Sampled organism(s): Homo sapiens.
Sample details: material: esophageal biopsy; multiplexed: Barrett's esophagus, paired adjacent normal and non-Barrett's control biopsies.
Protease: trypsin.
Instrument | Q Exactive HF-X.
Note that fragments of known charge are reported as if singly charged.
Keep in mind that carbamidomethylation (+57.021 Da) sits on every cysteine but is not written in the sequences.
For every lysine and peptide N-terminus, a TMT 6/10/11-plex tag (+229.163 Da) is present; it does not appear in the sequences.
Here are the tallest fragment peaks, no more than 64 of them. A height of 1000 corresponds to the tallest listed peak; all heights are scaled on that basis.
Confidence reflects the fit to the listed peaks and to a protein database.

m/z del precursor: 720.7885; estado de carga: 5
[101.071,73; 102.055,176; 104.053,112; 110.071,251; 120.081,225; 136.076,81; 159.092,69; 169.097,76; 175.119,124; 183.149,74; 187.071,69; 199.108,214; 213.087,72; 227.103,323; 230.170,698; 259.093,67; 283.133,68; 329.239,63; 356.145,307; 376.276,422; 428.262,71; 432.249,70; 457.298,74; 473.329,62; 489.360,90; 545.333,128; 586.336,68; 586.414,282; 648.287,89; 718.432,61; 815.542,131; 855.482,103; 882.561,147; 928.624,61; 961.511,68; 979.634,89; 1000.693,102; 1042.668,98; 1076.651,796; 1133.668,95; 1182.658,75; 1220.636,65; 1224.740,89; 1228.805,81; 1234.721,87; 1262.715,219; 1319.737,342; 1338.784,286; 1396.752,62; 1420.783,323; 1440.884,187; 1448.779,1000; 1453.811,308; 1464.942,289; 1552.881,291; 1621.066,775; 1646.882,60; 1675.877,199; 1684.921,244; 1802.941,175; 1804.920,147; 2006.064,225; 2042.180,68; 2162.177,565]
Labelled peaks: y1 +K = 376.276, y2 +L = 489.360, y3 +P = 586.414, y6 +PAQ = 882.561, y8 +WR = 1224.740, y9 +N = 1338.784, y10 +D = 1453.811, y11 +V = 1552.881, b3 +KLN[Deamidated] = 815.542, b5 +FN = 1076.651, b6 +G = 1133.668, b7 +E = 1262.715, b8 +G = 1319.737, b9 +E = 1448.779, a7 = 1234.721, a9 = 1420.783, int EPE = 356.145, imm. Q = 101.071, imm. E = 102.055, imm. M = 104.053, imm. F = 120.081, imm. W = 159.092, tag ion = 230.170
Likeliest peptide: KLN[Deamidated]FNGEGEPEELMVDNWRPAQPLK (moderate, 70%); KLNFN[Deamidated]GEGEPEELMVDNWRPAQPLK (very weak, 30%)
Localization is not certain.
Source protein: Carbonic anhydrase 2 (CA2, P00918) | Position in protein: 227-251 | Species: Homo sapiens